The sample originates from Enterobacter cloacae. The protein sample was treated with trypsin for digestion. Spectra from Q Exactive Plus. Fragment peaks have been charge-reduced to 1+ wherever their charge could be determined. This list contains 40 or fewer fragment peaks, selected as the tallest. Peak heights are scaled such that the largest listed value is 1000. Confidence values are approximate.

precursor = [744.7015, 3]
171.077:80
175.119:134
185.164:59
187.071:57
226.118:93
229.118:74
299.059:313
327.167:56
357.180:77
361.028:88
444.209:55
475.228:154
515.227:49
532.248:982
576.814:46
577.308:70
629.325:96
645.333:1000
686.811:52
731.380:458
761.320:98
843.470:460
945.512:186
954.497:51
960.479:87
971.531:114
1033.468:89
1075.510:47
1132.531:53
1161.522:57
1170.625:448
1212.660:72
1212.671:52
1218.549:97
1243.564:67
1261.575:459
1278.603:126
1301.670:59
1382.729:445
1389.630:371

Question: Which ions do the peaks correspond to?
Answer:
| m/z | ion |
|---|---|
| 175.119 | y1 |
| 187.071 | internal AD |
| 229.118 | b2 |
| 357.180 | b3 |
| 444.209 | b4 |
| 475.228 | y4 |
| 515.227 | y5-NH3 |
| 532.248 | y5 |
| 629.325 | b6 |
| 645.333 | y6 |
| 686.811 | b13-NH3²⁺ |
| 843.470 | y8 |
| 954.497 | y9-NH3 |
| 960.479 | b9 |
| 971.531 | y9 |
| 1075.510 | b10 |
| 1132.531 | b11 |
| 1243.564 | b12-H2O |
| 1261.575 | b12 |
| 1389.630 | b13 |

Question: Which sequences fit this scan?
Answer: LDQSGKPYADGEQVVIGGNER, probability 0.99

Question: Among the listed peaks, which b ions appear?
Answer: b2, b3, b4, b6, b9, b10, b11, b12 and b13.

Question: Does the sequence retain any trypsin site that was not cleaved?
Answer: Missed cleavages: none.

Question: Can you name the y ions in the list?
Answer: y1, y4, y5, y6, y8 and y9.

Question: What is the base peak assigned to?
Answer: The ion observed at m/z 645.333 is y6. It represents the last 6 residues (IGGNER), charge 1+.